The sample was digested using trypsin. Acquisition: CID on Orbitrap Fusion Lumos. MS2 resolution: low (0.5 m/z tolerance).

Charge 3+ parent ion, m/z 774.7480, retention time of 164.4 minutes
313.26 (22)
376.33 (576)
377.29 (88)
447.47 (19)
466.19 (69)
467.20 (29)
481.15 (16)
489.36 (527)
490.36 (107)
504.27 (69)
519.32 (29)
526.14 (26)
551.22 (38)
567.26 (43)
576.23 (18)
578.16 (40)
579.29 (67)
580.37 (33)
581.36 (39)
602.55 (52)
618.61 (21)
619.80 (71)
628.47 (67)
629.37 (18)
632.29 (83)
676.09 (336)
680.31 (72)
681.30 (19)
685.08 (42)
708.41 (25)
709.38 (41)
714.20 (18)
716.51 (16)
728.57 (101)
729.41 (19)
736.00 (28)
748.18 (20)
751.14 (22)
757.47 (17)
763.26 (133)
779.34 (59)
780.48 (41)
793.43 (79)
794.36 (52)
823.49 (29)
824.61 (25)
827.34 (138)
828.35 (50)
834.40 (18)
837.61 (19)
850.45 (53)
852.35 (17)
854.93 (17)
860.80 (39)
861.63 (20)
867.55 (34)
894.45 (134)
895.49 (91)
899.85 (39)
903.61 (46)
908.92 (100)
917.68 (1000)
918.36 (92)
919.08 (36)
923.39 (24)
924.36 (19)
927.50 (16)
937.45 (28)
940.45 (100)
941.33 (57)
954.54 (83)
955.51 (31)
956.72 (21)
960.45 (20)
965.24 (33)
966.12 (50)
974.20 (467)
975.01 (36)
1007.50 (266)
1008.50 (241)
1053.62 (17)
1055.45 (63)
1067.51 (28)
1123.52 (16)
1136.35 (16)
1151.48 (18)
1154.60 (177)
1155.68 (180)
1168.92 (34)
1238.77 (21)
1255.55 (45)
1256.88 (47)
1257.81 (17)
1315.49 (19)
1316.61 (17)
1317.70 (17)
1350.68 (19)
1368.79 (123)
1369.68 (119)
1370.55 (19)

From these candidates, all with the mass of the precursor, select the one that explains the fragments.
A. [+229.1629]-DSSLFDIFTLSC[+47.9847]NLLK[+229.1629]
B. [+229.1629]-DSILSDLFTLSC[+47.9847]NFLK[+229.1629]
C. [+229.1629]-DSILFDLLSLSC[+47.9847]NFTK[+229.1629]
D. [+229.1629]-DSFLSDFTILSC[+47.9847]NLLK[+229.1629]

A; [+229.1629]-DSSLFDIFTLSC[+47.9847]NLLK[+229.1629].

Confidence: high, 90%
Annotated peaks:
| m/z | ion |
|---|---|
| 376.33 | y1 |
| 377.29 | y1 isotope |
| 489.36 | y2 |
| 490.36 | y2 isotope |
| 519.32 | b3 |
| 602.55 | y3 |
| 628.47 | b9(2+) |
| 632.29 | b4 |
| 676.09 | b10-H2O(2+) |
| 728.57 | b11(2+) |
| 779.34 | b5 |
| 850.45 | y5-NH3 |
| 867.55 | y5 |
| 894.45 | b6 |
| 895.49 | b6 isotope |
| 908.92 | b14-H2O(2+) or b14-NH3(2+) |
| 917.68 | b14(2+) |
| 954.54 | y6 |
| 955.51 | y6 isotope |
| 974.20 | b15(2+) |
| 1007.50 | b7 |
| 1067.51 | y7 |
| 1154.60 | b8 |
| 1255.55 | b9 |
| 1368.79 | b10 |
| 1369.68 | b10 isotope |